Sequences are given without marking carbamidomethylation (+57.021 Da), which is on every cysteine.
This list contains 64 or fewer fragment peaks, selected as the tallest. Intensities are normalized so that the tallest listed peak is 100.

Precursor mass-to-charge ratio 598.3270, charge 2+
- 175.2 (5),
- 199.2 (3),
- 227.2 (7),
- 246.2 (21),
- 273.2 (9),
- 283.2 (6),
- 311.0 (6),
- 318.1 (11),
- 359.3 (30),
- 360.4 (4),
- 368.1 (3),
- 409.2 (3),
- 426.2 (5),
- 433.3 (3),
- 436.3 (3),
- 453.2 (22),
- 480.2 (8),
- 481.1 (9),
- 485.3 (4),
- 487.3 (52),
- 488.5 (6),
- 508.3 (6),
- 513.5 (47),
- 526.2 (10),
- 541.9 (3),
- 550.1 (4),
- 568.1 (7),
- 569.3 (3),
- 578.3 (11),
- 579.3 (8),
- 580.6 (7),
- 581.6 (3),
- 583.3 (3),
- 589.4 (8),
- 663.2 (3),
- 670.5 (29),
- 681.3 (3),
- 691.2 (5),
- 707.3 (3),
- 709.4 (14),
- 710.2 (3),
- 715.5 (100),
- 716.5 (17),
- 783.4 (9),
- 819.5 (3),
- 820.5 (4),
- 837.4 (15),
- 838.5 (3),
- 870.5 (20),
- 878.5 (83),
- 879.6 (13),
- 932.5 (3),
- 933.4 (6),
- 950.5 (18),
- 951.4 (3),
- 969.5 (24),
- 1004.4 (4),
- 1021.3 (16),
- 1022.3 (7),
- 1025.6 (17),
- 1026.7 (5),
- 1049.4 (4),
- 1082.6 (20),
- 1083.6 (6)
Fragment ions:
175.2 → y_1
246.2 → y_2
318.1 → b_3
359.3 → y_3
360.4 → y_3 M+1
453.2 → a_4
481.1 → b_4
487.3 → y_4
488.5 → y_4 M+1
513.5 → y_8(2+)
541.9 → y_9(2+)
578.3 → b_5-H2O
583.3 → y_5-NH3
589.4 → parent-H2O(2+)
681.3 → a_6
691.2 → b_6-H2O
709.4 → b_6
710.2 → b_6 M+1
715.5 → y_6
716.5 → y_6 M+1
819.5 → b_7-H2O
820.5 → b_7-NH3
837.4 → b_7
838.5 → b_7 M+1
878.5 → y_7
879.6 → y_7 M+1
932.5 → b_8-H2O
933.4 → b_8-NH3
950.5 → b_8
951.4 → b_8 M+1
1025.6 → y_8
1026.7 → y_8 M+1
1082.6 → y_9
1083.6 → y_9 M+1
First choice: LGFYDLQLAR
ID confidence: very strong, 99%
Mods: none
Chemical formula: C56H86N14O15
Theoretical neutral mass: 1194.6397 Da
Precursor mass error: -0.2 ppm
Cleavages seen: 8 of 9
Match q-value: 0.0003
Stretches of unproven order: D5-L6

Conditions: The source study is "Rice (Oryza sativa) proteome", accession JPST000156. The sample was prepared from Oryza sativa. Sample details: material: undifferentiated cultured cells; extract: tryptic digest. The digest was prepared with trypsin. Data acquired on LTQ Orbitrap. Fragment masses are of low resolution, good to about 0.5 m/z.